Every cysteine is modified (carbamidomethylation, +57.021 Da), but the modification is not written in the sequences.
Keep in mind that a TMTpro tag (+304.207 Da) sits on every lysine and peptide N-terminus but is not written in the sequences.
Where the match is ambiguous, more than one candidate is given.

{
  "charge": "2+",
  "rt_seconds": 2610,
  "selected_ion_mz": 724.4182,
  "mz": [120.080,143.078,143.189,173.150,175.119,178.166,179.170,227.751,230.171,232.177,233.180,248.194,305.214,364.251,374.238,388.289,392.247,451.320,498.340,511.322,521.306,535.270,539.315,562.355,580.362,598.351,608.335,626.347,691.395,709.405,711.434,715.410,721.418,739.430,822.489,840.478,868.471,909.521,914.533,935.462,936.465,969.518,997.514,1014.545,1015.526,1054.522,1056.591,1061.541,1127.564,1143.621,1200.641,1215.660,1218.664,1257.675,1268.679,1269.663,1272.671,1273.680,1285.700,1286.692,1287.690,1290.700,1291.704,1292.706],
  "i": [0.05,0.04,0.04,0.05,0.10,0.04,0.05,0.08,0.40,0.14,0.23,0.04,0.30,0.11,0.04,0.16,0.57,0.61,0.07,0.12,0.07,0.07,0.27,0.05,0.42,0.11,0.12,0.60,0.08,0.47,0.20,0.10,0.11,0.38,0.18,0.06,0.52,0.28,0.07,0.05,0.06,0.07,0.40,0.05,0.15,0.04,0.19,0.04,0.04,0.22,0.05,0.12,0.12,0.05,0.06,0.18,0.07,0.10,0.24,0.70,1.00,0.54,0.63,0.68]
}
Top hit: SFSLEEK (99%)
Modifications: only the fixed ones | Molecular formula: C53[13C]14H108N10[15N]4O20 | Theoretical neutral mass: 1446.8215 Da | Mass error: +0.2 ppm | Explained intensity: 49% | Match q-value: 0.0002 | Taxon: Homo sapiens | Observed mass: 1446.822 Da | Residues whose order the peaks leave open: none
Fragment assignments:
451.32: y1+
580.36: y2+
709.41: y3+
822.49: y4+
909.52: y5+
1056.59: y6+
392.25: b1+
539.32: b2+
626.35: b3+
739.43: b4+
868.47: b5+
997.51: b6+
562.36: y2-H2O+
691.40: y3-H2O+
521.31: b2-H2O+
608.34: b3-H2O+
721.42: b4-H2O+
364.25: a1+
511.32: a2+
598.35: a3+
711.43: a4+
840.48: a5+
969.52: a6+
715.41: precursor-H2O++
120.08: imm(F)
305.21: cleaved tag

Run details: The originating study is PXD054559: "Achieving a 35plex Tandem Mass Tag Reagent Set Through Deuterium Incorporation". The sample was taken from Homo sapiens. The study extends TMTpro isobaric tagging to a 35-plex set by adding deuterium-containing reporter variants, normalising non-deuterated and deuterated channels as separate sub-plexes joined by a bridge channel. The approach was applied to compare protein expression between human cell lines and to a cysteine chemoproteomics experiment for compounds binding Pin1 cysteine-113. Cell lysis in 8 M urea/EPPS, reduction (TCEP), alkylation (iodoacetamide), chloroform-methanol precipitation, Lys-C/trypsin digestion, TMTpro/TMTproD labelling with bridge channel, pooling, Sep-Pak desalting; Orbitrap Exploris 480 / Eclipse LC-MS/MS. The sample: material: cells. Digest: trypsin. Acquired with HCD fragmentation.